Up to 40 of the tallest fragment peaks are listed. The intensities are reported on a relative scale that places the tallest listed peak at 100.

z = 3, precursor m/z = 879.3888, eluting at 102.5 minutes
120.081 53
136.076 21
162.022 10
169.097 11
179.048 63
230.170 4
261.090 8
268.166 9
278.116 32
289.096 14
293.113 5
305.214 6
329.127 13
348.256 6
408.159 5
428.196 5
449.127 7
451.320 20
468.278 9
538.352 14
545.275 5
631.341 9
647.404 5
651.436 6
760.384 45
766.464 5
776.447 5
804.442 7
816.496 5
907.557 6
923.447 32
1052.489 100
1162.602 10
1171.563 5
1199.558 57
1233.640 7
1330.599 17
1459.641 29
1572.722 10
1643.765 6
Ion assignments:
179.048: y1 +C[Carbamidomethyl]
278.116: y2 +V
545.275: y5 +PAV
468.278: b1 +[TMTpro]-Y
631.341: b2 +Y
760.384: b3 +E
923.447: b4 +Y
1052.489: b5 +E
1199.558: b6 +F
1330.599: b7 +M
1459.641: b8 +E
1572.722: b9 +L
1643.765: b10 +A
1171.563: a6
169.097: internal PA
261.090: internal ME
268.166: internal PAV
289.096: internal C[Carbamidomethyl]Q
293.113: internal YE
329.127: internal C[Carbamidomethyl]PA
408.159: internal EFM
428.196: internal C[Carbamidomethyl]PAV
449.127: internal C[Carbamidomethyl]QC[Carbamidomethyl]
120.081: imm. F
136.076: imm. Y
305.214: cleaved tag
Candidate: [TMTpro]-YYEYEFMELAC[Carbamidomethyl]QC[Carbamidomethyl]PAVVC[Carbamidomethyl]
Est. probability: 0.99
Monoisotopic mass: 2635.1428 Da; Cleavages seen: 13 of 17; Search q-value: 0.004; Measured neutral mass: 2635.145 Da; Peptide ends: one end was not made by the enzyme; Stretches of unproven order: C11-C13, P14-V16

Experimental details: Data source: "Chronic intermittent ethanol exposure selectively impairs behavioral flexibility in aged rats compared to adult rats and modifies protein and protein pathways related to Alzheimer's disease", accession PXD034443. The sample under study is from Rattus norvegicus. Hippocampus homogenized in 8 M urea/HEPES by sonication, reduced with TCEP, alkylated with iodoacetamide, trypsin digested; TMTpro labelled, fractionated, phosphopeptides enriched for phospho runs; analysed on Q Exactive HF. The sample: material: hippocampus; time: young adult (8 weeks old at start); tmt mix: ethanol gavage and water gavage rats; fraction: 19. Digestion protease: trypsin. Which instrument? Q Exactive HF.